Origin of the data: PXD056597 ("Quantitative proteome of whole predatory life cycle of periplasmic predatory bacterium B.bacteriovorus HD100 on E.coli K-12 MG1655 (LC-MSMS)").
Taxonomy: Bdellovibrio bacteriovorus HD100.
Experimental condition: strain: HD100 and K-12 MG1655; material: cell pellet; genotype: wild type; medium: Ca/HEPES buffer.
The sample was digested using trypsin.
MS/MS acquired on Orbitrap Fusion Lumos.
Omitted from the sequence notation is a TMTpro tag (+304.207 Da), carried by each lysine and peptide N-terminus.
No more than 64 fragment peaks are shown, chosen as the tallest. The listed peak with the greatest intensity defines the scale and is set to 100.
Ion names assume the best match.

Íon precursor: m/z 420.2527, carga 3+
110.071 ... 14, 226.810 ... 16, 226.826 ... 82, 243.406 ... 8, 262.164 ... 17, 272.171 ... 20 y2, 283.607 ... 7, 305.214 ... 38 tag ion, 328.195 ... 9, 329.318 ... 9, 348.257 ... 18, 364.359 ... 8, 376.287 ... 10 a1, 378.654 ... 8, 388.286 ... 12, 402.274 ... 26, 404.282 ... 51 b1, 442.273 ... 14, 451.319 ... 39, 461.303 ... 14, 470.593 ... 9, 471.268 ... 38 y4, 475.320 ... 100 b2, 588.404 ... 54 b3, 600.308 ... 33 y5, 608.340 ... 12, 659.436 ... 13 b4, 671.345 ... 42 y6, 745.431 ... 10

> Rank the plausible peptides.
VALAEAQPR 99%

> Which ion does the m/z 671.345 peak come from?
Peak m/z 671.345 -> y6: the last 6 residues (AEAQPR), charge 1+.

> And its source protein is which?
Uncharacterized protein (Bd2766, Q6MJK9), residues 106 to 114.